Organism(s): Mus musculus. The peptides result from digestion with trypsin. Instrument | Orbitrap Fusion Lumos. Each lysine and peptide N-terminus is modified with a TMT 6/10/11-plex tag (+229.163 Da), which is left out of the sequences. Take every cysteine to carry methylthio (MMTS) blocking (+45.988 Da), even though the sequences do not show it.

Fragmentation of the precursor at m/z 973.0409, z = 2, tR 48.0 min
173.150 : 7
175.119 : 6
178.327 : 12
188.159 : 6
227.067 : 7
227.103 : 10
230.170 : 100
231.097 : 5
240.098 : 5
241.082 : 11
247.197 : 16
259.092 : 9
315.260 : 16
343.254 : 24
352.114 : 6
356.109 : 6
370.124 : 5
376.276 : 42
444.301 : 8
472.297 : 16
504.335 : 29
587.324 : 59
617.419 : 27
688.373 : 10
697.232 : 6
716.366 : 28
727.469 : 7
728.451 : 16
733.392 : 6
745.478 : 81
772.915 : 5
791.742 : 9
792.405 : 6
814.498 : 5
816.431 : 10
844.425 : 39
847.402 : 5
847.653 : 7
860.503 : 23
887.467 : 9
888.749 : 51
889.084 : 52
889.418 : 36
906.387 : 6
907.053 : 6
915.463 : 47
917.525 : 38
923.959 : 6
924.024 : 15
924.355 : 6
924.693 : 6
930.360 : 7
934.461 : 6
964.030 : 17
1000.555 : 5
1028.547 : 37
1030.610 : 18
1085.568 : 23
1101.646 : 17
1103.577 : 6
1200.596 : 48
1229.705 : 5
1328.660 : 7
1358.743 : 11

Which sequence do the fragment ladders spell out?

Precursor m/z 973.0409, charge 2+, neutral mass 1944.067 Da.

Starting from water plus a proton (19.018), the y series reads from the C-terminus:
y1 376.276: +357.258 = K(+229.16)
y2 504.335: +128.059 = Q
y3 617.419: +113.084 = L/I
y4 745.478: +128.059 = Q
y5 860.503: +115.025 = a gap consistent with D
y6 917.525: +57.022 = G
y7 1030.610: +113.085 = L/I
y8 1101.646: +71.036 = A
y9 1229.705: +128.059 = Q
y10 1358.743: +129.038 = E
How far from the last y ion to MH+? 586.33 = residues not identified by this step

b series, reading in from the N-terminus, initial value a proton (1.007):
b1 343.254: +342.247 = L/I with the terminal +229.16
b2 472.297: +129.043 = E
b3 587.324: +115.027 = D
b4 716.366: +129.042 = E
b5 844.425: +128.059 = Q
b6 915.463: +71.038 = A
b7 1028.547: +113.084 = L/I
b8 1085.568: +57.021 = G
b9 1200.596: +115.028 = a gap consistent with D
b10 1328.660: +128.064 = Q
Subtracting water and the last b ion from MH+: 598.40 = residues not identified by this step

The steps fix LEDEQALG[115.028]QLQK, where a mass stands for residues that they leave open. Leu and Ile weigh the same, so both are written L.

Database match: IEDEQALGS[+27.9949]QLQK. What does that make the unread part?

115.028 Da is S[+27.9949], whose residues add up to 115.027.
The peptide's calculated mass is 1944.057 Da.

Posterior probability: 90%
Fragment annotation:
| m/z | ion |
|---|---|
| 376.28 | y1 |
| 504.34 | y2 |
| 617.42 | y3 |
| 745.48 | y4 |
| 860.50 | y5 |
| 917.53 | y6 |
| 1030.61 | y7 |
| 1101.65 | y8 |
| 1229.71 | y9 |
| 1358.74 | y10 |
| 343.25 | b1 |
| 472.30 | b2 |
| 587.32 | b3 |
| 716.37 | b4 |
| 844.43 | b5 |
| 915.46 | b6 |
| 1028.55 | b7 |
| 1085.57 | b8 |
| 1200.60 | b9 |
| 1328.66 | b10 |
| 727.47 | y4-H2O |
| 728.45 | y4-NH3 |
| 315.26 | a1 |
| 444.30 | a2 |
| 688.37 | a4 |
| 816.43 | a5 |
| 887.47 | a6 |
| 1000.56 | a7 |
| 964.03 | p-H2O++ |
| 230.17 | whole tag |